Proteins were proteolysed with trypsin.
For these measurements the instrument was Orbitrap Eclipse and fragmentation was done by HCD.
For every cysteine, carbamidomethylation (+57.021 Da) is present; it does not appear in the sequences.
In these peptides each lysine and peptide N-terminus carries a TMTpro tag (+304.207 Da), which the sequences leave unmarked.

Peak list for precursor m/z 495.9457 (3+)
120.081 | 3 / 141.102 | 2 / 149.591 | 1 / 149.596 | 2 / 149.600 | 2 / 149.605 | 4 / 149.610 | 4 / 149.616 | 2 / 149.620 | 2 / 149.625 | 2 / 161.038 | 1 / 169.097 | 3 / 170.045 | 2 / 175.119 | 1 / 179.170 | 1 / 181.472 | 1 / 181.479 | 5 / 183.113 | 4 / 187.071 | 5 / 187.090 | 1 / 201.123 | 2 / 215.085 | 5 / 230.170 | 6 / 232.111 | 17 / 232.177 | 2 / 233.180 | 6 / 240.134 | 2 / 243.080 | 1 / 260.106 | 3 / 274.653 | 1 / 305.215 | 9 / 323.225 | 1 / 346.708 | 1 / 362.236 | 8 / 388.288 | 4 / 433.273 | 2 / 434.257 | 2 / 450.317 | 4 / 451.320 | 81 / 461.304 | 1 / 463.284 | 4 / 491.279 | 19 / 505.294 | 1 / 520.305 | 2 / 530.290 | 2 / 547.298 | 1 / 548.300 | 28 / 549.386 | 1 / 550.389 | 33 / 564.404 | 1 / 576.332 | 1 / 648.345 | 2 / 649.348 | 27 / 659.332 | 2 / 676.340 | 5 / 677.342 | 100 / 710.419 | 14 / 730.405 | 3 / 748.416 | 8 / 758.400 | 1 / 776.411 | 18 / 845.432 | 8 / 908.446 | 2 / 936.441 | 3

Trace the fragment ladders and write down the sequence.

The 3+ precursor ion, m/z 495.9457, has neutral mass 1484.815 Da.

y ions read from the C-terminal end; the starting point is water plus a proton (19.018):
y1 451.320: +432.302 = K(+304.21)
y2 550.389: +99.069 = V
y3 710.419: +160.030 = C(+57.02)
From the final y ion to the full peptide (MH+): 775.40 = a gap, not read here

b series, reading in from the N-terminus, initial value a proton (1.007):
b1 362.236: +361.229 = G with the terminal +304.21
b2 491.279: +129.043 = E
b3 548.300: +57.021 = G
b4 677.342: +129.042 = E
b5 776.411: +99.069 = V
b6 936.441: +160.030 = C(+57.02)
End of the b ladder to MH+ - H2O: 531.37 = possibly K(+304.21) + V

The matched peptide reads GEGEVCVK and has a calculated mass of 1484.815 Da.

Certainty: very high
Annotation:
m/z 187.071: EG internal
m/z 232.111: VC-CO internal
m/z 260.106: VC internal
m/z 305.215: tag ion
m/z 362.236: b1
m/z 451.320: y1
m/z 463.284: a2
m/z 491.279: b2
m/z 520.305: a3
m/z 530.290: b3-H2O
m/z 548.300: b3
m/z 550.389: y2
m/z 649.348: a4
m/z 659.332: b4-H2O
m/z 677.342: b4
m/z 710.419: y3
m/z 748.416: a5
m/z 758.400: b5-H2O
m/z 776.411: b5
m/z 908.446: a6
m/z 936.441: b6